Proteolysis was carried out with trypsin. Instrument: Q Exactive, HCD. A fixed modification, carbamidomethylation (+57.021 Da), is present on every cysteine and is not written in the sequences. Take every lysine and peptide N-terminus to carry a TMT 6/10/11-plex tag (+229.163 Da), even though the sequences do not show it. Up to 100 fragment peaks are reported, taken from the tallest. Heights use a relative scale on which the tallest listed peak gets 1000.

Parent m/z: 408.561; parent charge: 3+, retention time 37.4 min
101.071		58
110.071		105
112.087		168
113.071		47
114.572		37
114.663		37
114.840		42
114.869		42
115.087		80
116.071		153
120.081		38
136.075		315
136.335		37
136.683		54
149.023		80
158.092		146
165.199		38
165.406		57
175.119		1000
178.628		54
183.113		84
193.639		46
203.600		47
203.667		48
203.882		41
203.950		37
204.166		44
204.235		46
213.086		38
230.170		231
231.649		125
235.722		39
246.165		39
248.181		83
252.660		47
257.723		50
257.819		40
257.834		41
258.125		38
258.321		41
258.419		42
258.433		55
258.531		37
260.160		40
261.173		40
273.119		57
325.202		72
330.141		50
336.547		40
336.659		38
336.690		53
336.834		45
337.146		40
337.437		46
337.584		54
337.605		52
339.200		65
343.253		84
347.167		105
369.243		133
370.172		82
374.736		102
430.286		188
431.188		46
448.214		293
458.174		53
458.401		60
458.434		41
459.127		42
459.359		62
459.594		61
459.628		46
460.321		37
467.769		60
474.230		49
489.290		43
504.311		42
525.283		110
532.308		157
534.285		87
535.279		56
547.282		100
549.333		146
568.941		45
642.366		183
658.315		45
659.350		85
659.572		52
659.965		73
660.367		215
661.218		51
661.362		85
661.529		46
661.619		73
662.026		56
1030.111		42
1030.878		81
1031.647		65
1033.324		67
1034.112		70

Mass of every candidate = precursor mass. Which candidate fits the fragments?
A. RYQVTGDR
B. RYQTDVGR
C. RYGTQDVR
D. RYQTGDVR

A. Matched ions (b and y): 9 for A, 6 for B, 4 for C and 6 for D.

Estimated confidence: near certain
Explained peaks:
101.071: imm Q
112.087: imm R-17
136.075: imm Y
158.092: y1-17
175.119: y1
193.639: b1(2+)
230.170: intact tag
273.119: y2-17
330.141: y3-17
339.200: b3(2+)
347.167: y3
431.188: y4-17
448.214: y4
467.769: b6(2+)
525.283: b7(2+)
532.308: b2-17
547.282: y5
549.333: b2
658.315: y6-17
660.367: b3-17